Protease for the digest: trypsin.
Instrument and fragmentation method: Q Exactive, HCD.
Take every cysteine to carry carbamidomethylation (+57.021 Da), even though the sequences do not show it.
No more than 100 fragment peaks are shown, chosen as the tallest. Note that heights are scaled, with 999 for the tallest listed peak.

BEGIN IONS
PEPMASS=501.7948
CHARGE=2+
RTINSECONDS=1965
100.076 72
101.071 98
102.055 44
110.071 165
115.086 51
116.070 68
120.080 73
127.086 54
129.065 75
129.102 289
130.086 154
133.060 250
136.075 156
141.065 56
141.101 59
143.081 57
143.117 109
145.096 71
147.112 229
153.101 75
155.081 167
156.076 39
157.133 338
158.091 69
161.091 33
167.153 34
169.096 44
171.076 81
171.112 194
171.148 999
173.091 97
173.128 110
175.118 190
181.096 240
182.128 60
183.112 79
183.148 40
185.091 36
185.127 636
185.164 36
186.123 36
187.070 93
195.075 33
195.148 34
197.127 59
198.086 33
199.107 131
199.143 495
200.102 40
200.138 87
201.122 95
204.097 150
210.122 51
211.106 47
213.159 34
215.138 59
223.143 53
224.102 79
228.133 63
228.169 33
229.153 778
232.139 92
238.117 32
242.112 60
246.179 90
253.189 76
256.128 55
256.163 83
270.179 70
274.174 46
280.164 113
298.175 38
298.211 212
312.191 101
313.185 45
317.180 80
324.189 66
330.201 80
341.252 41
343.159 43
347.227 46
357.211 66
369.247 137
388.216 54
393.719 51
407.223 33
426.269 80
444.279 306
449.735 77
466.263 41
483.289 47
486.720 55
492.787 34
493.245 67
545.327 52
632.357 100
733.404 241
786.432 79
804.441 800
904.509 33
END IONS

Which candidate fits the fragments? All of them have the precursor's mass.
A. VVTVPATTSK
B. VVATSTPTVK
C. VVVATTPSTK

VVATSTPTVK (B). The counts of b and y ions that match are 3 for A, 10 for B and 5 for C.

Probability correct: 0.99
Labelled peaks: 129.102 = y1-H2O+ | 130.086 = y1-NH3+ | 147.112 = y1+ | 171.148 = a2+ | 199.143 = b2+ | 228.169 = y2-H2O+ | 229.153 = y2-NH3+ | 246.179 = y2+ | 270.179 = b3+ | 280.164 = internal PTV-H2O | 298.175 = internal PTV | 330.201 = y3-NH3+ | 347.227 = y3+ | 393.719 = y8-H2O++ | 426.269 = y4-H2O+ | 444.279 = y4+ | 492.787 = prec-H2O++ | 545.327 = y5+ | 632.357 = y6+ | 733.404 = y7+ | 786.432 = y8-H2O+ | 804.441 = y8+